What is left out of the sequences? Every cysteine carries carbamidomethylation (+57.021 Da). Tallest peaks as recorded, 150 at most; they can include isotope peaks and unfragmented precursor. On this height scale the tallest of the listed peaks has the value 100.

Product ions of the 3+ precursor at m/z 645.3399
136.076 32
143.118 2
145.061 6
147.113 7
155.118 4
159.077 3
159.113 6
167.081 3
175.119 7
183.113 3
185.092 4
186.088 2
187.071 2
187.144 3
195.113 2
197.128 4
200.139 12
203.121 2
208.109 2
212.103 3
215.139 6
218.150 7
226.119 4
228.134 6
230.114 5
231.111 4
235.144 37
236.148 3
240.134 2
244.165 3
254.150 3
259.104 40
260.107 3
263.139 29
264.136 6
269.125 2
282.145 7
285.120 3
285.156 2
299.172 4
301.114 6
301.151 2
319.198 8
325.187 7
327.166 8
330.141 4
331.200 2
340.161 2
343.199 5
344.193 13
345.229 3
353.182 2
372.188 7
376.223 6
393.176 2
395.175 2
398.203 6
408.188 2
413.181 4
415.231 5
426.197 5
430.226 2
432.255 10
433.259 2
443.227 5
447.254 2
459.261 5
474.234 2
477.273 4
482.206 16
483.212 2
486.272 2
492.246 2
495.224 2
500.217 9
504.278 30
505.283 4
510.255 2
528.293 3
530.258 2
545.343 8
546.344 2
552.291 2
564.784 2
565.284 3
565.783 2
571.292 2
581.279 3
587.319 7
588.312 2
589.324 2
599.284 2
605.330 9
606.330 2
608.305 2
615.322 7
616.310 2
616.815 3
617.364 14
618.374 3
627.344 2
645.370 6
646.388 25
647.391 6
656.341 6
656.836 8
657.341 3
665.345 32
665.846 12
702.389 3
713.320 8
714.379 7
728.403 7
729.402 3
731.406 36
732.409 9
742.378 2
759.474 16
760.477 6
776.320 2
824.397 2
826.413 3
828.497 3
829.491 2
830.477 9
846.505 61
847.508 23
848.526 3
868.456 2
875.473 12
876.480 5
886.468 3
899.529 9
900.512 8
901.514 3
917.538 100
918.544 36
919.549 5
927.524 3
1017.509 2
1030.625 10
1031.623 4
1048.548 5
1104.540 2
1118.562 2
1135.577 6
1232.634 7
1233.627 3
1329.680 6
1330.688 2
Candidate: YVLTQPPSMSVNLGQTAK (almost certain)
Modifications: none; Error: -0.0 ppm; Explained intensity: 40%; Cleavages seen: 16 of 17; Specificity: one end was not made by the enzyme
Identified fragments: y1 147.11 | y2 218.15 | y3 319.20 | y4 447.25 | y5 504.28 | y6 617.36 | y7 731.41 | y8 830.48 | y9^2+ 459.26 | y10 1048.55 | y11 1135.58 | y12 1232.63 | y12^2+ 616.82 | y13 1329.68 | y13^2+ 665.35 | b2 263.14 | b3 376.22 | b4 477.27 | b5 605.33 | b6 702.39 | b8 886.47 | b9 1017.51 | b10 1104.54 | y2-H2O 200.14 | y4-NH3 430.23 | y5-H2O 486.27 | y7-NH3 714.38 | y11-NH3 1118.56 | y12-NH3^2+ 608.31 | y13-H2O^2+ 656.34 | y13-NH3^2+ 656.84 | b5-H2O 587.32 | b8-H2O 868.46 | a2 235.14 | PPS-H2O internal 264.14 | PPS internal 282.15 | NLG internal 285.16 | LGQ internal 299.17 | SVN internal 301.15 | LTQ-H2O internal 325.19 | TQP internal 327.17 | LTQ internal 343.20 | PPSMS internal 500.22 | PPSMSV internal 599.28 | Imm-Y 136.08 | a2 M+1 236.15 | y5 M+1 505.28 | b5 M+1 606.33 | y13-NH3^2+ M+1 657.34 | y13^2+ M+1 665.85 | y7 M+1 732.41 | y12 M+1 1233.63 | y13 M+1 1330.69

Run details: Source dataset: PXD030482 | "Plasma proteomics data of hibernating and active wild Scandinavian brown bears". Material from Ursus arctos arctos was analysed. Conditions of this sample: material: blood plasma (EDTA); extract: 50K MWCO filter permeate. The digestion used trypsin. Spectra from Q Exactive HF, fragmentation method HCD.